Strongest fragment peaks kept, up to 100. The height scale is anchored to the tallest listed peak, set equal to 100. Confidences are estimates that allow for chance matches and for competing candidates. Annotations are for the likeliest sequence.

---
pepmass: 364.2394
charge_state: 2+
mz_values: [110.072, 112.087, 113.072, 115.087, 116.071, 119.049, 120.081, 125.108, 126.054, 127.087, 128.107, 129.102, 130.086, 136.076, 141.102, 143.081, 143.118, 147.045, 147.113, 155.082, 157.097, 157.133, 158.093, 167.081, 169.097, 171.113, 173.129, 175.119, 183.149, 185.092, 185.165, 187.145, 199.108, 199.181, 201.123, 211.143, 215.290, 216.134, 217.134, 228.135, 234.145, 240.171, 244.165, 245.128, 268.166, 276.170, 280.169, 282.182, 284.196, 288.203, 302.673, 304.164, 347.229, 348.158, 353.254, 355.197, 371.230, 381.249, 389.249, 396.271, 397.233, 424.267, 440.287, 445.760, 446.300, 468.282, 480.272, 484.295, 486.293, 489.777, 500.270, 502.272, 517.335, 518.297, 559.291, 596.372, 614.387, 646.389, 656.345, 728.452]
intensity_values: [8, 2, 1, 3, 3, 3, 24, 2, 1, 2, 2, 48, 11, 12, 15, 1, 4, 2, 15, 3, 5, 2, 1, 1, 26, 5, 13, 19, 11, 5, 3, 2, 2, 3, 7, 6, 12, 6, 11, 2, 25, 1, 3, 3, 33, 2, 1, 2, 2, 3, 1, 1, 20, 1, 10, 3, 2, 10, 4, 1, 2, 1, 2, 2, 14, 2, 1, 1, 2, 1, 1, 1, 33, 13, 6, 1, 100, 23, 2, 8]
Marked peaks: 129.102 = y1-H2O; 130.086 = y1-NH3; 147.113 = y1; 183.149 = a2; 211.143 = b2; 216.134 = y2-H2O; 234.145 = y2; 268.166 = internal PAV; 282.182 = b3; 284.196 = internal AVI; 347.229 = y3; 353.254 = a4; 371.230 = internal AVIS; 381.249 = b4; 446.300 = y4; 468.282 = internal PAVIS; 517.335 = y5; 596.372 = y6-H2O; 614.387 = y6
Proposed sequence: LPAVISK
Probability correct: 0.50
Other contenders: IPAVLSK 0.50
I/L variants: identical fragment masses.
Observed mass: 726.464 Da

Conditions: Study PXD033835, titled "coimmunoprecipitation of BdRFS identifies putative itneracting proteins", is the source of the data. The sample comes from Brachypodium distachyon. Recorded for this sample: material: leaf; health: healthy; extract: co-immunoprecipitation eluate, in-gel trypsin digest. Proteolysis: trypsin. Mass spectrometer used: Q Exactive HF. Processing: isotope clusters collapsed and converted to charge 1; other peaks left as measured.